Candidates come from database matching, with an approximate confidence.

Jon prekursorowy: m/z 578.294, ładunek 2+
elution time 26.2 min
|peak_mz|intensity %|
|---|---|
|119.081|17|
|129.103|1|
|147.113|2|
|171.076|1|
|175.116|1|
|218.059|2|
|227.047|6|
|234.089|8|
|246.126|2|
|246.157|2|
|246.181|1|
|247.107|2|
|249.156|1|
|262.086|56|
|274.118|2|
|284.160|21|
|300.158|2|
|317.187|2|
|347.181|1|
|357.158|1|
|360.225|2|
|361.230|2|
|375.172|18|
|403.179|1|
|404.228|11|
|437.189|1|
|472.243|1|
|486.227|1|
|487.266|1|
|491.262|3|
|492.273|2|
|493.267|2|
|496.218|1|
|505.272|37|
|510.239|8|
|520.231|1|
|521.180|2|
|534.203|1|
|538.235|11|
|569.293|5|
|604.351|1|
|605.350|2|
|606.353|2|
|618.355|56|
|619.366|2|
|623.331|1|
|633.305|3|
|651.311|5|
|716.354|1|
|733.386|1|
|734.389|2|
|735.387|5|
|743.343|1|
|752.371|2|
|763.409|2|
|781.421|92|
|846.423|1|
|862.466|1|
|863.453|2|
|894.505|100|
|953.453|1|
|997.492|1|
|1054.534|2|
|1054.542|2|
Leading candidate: TC(+57.02)LYLTSAAR
Probability: 99%
Observed mass: 1154.573 Da
Annotation:
- y8, 894.505
- y7, 781.421
- b2, 262.086
- y6, 618.355
- y5, 505.272
- b3, 375.172
- y4, 404.228
- b4, 538.235
- a4, 510.239
- a2, 234.089
- parent-H2O^2+, 569.293
- b5, 651.311
- b5-H2O, 633.305
- b6, 752.371
- y3, 317.187
- y9, 1054.534
- y2, 246.157
- y7-H2O, 763.409
- internal C(+57.02)LY, 437.189
- a3, 347.181
- b3-H2O, 357.158
- y1, 175.116
- y5-H2O, 487.266
- b4-H2O, 520.231

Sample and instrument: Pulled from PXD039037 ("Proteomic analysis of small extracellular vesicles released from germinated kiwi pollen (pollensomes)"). The sample originates from Actinidia chinensis. The sample: material: extracellular vesicles from pollen; treatment: germinated pollen; medium: germination medium (10% sucrose, boric acid, calcium nitrate). Protease for the digest: trypsin. Instrument: TripleTOF 6600.